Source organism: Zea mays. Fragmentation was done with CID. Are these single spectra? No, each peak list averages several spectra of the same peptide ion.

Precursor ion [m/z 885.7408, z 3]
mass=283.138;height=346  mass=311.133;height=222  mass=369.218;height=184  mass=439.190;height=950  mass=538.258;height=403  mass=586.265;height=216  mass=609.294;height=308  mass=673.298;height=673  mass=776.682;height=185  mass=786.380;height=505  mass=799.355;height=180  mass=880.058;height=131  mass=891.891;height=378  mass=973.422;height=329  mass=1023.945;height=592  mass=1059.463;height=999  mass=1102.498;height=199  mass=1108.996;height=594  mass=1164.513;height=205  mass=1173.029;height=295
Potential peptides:
- YFQVATYGESHGGGVGC[+57.0215]VISGC[+57.0215]PPR	0.99
PTMs: carbamidomethylation on C17 and carbamidomethylation on C22
Elemental formula: C115H171N33O36S2
Explained intensity: 95%
Cleavages seen: 12 of 24
Residues the ladder does not order: Y1-F2, G8-E9, S10-V15, G16-V18, G21-C22, P23-R25
Assigned peaks:
283.138 → a2
311.133 → b2
369.218 → y3
439.190 → b3
538.258 → b4
586.265 → y5
609.294 → b5
673.298 → y6
786.380 → y7
880.058 → precursor-NH3+++
891.891 → y18++
973.422 → y19++
1023.945 → y20++
1059.463 → b9
1102.498 → y10
1108.996 → y22++
1164.513 → y23-NH3++
1173.029 → y23++